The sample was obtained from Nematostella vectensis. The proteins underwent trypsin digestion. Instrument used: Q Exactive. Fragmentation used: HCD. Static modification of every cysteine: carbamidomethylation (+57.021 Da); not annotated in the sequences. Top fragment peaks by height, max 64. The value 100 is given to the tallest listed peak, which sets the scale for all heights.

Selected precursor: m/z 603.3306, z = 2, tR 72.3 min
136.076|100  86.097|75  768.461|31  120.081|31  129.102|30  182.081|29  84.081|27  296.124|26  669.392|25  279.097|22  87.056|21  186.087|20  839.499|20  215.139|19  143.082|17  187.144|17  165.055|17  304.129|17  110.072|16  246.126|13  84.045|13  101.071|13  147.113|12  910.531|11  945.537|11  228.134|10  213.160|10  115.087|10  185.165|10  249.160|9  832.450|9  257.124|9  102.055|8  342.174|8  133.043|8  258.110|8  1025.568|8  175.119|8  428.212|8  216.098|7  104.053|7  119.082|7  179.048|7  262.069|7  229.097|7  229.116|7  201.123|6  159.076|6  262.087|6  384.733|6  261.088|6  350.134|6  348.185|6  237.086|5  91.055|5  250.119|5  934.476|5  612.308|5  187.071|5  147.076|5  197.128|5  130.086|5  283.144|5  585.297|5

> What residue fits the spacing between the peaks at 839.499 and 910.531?
Observed difference: 71.032. Matching residue: alanine (A). Residue mass: 71.037.

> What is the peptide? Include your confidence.
KLNAELVAANY
Chance of being right: 99%
Not ruled out: n/a

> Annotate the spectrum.
84.045 [immonium E-H2O] | 84.081 [immonium K-NH3] | 86.097 [immonium L/I] | 87.056 [immonium N] | 102.055 [immonium E] | 136.076 [immonium Y] | 182.081 [y(1)] | 257.124 [int AAN] | 279.097 [y(2)-NH3] | 296.124 [y(2)] | 350.134 [y(3)-NH3] | 384.733 [b(7)^2+] | 428.212 [int LNAE] | 669.392 [b(6)] | 768.461 [b(7)] | 839.499 [b(8)] | 910.531 [b(9)]

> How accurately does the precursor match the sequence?
With a calculated m/z of 603.3299, the error comes to +1.2 ppm.